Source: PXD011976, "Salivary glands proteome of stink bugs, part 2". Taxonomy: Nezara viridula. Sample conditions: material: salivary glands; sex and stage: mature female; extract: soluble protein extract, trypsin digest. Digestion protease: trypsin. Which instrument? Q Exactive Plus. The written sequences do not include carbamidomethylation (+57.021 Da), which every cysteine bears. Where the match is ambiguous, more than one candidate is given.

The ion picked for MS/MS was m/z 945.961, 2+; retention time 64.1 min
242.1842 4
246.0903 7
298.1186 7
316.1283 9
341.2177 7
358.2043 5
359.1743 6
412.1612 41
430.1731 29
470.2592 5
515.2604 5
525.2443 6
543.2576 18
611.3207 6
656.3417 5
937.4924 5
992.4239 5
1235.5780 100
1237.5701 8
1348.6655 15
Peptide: EWNLLPMEEIFMNPK
Est. probability: 0.90
Share of listed intensity explained: 87%; Cleavages seen: 5 of 14; Protein: Acyl-coenzyme A oxidase (NEZAVI_LOCUS11279, A0A9P0MT78); Position in protein: 79-93; Protein's organism: Nezara viridula; Measured neutral mass: 1889.907 Da
Marked peaks:
246.0903 → internal MN
298.1186 → b2-H2O
316.1283 → b2
341.2177 → internal NLL
358.2043 → y3
412.1612 → b3-H2O
430.1731 → b3
515.2604 → a4
525.2443 → b4-H2O
543.2576 → b4
656.3417 → b5
1235.5780 → y10
1348.6655 → y11